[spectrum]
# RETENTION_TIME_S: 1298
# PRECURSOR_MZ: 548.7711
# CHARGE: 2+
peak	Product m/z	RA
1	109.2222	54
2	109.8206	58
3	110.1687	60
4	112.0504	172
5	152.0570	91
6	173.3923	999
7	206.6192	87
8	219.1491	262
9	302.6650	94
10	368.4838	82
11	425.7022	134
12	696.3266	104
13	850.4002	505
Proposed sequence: FVGPETM[Oxidation]ATK
Posterior probability: 60%
Also possible: another sequence or form [40%]
Fragment ions:
219.15 a2
425.70 y8(2+)
696.33 y6
850.40 y8

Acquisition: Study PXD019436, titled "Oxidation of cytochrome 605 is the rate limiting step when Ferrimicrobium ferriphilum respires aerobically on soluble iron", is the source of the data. Organism(s): Ferrimicrobium acidiphilum DSM 19497. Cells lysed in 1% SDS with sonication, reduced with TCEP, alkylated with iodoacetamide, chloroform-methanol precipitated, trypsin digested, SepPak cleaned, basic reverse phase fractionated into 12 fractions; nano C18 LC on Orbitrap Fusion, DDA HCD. The sample: run type: fraction series; strain: DSM 19497; material: cells; fraction: basic reverse phase fraction 08. The digesting enzyme was trypsin. Run on Orbitrap Fusion, fragmented with HCD.